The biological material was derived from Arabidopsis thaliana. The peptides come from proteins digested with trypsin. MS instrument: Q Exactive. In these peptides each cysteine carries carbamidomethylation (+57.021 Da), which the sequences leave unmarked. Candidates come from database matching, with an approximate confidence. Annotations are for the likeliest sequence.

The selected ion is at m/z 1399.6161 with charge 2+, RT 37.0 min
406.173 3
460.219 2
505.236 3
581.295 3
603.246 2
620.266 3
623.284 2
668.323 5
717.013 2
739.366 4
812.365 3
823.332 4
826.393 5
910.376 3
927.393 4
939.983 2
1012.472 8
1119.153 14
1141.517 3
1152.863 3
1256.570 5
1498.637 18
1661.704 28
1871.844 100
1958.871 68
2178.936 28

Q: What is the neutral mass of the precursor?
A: Taking the proton mass 1.00728 off the m/z and then multiplying by 2 gives 2797.218 Da.

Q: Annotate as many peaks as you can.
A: b4 (406.173), b5 (505.236), y5 (581.295), b6-NH3 (603.246), b6 (620.266), y6 (668.323), y7 (739.366), b8-NH3 (823.332), y8 (826.393), b9 (927.393), y9 (1012.472), y10 (1141.517), y13 (1498.637), y14 (1661.704), y16 (1871.844), y17 (1958.871), y19 (2178.936)

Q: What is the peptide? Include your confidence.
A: YGANVDGYSPIYNENEWSASGDVYK, 0.99

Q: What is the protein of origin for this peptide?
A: Photosystem II 10 kDa polypeptide, chloroplastic (PSBR, P27202), residues 84 to 108.